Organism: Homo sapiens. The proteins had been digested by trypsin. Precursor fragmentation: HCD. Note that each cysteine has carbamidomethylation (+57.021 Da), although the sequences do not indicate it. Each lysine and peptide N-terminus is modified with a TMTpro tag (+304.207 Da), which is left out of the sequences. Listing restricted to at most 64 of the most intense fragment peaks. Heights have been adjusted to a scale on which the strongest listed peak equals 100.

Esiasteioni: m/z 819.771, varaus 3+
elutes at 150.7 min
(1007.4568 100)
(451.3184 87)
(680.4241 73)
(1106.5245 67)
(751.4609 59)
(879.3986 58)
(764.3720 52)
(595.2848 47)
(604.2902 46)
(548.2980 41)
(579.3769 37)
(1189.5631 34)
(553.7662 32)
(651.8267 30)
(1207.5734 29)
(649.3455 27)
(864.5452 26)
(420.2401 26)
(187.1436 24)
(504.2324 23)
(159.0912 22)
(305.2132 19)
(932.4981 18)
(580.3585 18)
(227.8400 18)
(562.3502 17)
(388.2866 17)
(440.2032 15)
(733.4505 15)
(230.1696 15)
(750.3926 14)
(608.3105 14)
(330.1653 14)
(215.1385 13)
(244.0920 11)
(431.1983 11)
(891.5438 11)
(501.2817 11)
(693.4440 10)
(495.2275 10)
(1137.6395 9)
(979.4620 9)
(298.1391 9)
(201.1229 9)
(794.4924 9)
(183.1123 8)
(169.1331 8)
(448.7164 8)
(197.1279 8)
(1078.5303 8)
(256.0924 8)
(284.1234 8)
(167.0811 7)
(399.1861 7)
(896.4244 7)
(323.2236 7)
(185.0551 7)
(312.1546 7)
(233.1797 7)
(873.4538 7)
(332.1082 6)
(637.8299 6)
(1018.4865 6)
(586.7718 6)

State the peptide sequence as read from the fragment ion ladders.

Converting the precursor at m/z 819.771 (3+) to neutral mass gives 2456.291 Da.

y ladder, read from the C-terminal end, beginning with water plus a proton (19.018):
y1 451.3184: +432.3006 = K(+304.21)
y2 579.3769: +128.0585 = Q
y3 680.4241: +101.0472 = T
y4 751.4609: +71.0368 = A
y5 864.5452: +113.0843 = L/I
y(n) 1137.6395: +273.0943 = possibly S + W
From the final y ion to the full peptide (MH+): 1319.66 = a stretch of undetermined residues

b-ion ladder, read starting at the N-terminus, from a single proton (1.007):
b1 420.2401: +419.2328 = D with the terminal +304.21
b2 548.2980: +128.0579 = Q
b3 649.3455: +101.0475 = T
b4 764.3720: +115.0265 = D
b5 879.3986: +115.0266 = D
b6 1007.4568: +128.0582 = Q
b7 1106.5245: +99.0677 = V
b8 1207.5734: +101.0489 = T

Given the precursor mass, the b ion at 1207.5734 and the y ion at 1137.6395 break bonds that are 113.09 apart: L/I

From these steps alone: DQTDDQVTL(273.0943 Da)LATQK. Mass does not tell L from I, so L stands for either.

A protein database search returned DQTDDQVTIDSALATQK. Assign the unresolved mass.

- DSA: calculated 273.096, observed 273.0943
The peptide's calculated mass is 2456.289 Da.

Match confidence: 99%
Explained peaks: 451.3184 = y1; 579.3769 = y2; 680.4241 = y3; 751.4609 = y4; 864.5452 = y5; 1137.6395 = y8; 420.2401 = b1; 548.2980 = b2; 649.3455 = b3; 764.3720 = b4; 879.3986 = b5; 1007.4568 = b6; 1106.5245 = b7; 1207.5734 = b8; 562.3502 = y2-17; 733.4505 = y4-18; 1189.5631 = b8-18; 979.4620 = a6; 1078.5303 = a7; 183.1123 = int VT-18; 187.1436 = int TI-28; 197.1279 = int TI-18; 201.1229 = int VT; 215.1385 = int TI; 244.0920 = int DQ; 312.1546 = int TID-18; 330.1653 = int TID; 332.1082 = int TDD; 305.2132 = cleaved tag